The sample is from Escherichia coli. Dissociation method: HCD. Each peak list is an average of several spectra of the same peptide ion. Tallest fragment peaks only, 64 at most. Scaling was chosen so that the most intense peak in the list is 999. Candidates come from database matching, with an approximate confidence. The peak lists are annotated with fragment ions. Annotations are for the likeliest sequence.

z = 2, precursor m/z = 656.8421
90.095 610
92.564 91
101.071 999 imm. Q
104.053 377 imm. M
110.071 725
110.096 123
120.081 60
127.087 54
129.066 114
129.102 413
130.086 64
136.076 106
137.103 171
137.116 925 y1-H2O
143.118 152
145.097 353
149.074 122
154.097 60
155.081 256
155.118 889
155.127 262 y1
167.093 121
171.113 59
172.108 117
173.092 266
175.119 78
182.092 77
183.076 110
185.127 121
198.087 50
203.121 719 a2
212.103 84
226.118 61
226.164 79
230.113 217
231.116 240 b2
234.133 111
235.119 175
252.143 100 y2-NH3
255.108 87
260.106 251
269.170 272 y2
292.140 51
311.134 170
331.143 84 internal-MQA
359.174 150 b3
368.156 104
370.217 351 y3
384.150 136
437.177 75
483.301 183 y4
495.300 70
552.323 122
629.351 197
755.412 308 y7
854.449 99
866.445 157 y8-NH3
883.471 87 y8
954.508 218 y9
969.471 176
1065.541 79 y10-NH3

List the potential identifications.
{"VMQAQGSQLTNK(+8)": "firm, 99%"}